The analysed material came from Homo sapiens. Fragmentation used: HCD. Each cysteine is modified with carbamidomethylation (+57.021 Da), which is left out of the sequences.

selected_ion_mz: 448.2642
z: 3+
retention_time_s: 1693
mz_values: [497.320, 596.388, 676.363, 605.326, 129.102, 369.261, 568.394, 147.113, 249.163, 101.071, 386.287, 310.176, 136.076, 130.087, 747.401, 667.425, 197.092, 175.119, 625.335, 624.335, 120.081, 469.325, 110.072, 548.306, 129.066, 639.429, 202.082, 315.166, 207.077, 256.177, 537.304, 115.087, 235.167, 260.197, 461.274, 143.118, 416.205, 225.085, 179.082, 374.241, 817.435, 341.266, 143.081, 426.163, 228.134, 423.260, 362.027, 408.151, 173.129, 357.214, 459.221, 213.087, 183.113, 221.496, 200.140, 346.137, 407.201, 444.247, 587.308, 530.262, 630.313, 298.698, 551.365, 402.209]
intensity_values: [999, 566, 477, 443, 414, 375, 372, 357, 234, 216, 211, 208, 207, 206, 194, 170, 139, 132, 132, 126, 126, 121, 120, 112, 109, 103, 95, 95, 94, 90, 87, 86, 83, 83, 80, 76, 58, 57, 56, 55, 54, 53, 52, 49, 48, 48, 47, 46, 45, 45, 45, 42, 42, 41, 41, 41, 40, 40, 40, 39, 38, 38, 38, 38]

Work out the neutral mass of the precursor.
With 1.00728 as the proton mass, (m/z − 1.00728) × 3 = 1341.771 Da.

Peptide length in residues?
13 amino acid residues.

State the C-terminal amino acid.
Lysine, K.

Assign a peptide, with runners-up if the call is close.
RVIQVAAGSSNLK [confident]

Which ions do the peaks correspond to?
imm. Q 101.07; int(AA-CO) 115.09; b(2)-NH3^2 120.08; int(AG) 129.07; y(1)-H2O 129.10; y(1)-NH3 130.09; int(AA) 143.08; y(1) 147.11; int(QV-CO) 200.14; int(SN) 202.08; int(QV) 228.13; b(4)^2 249.16; b(2) 256.18; y(2) 260.20; b(5)^2 298.70; int(SNL) 315.17; a(3) 341.27; int(GSSN) 346.14; y(3)-NH3 357.21; b(3) 369.26; y(3) 374.24; y(4)-NH3 444.25; y(4) 461.27; a(4) 469.33; b(4) 497.32; y(5) 548.31; a(5) 568.39; b(5) 596.39; y(6) 605.33; a(6) 639.43; b(6) 667.43; y(7) 676.36; y(8) 747.40

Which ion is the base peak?
What appears at m/z 497.320 is b(4), namely the first 4 residues (RVIQ), charge 1+.

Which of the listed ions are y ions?
y1, y2, y3, y4, y5, y6, y7 and y8.

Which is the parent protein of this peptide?
Aldehyde dehydrogenase, mitochondrial (ALDH2, P05091), residues 268 to 280.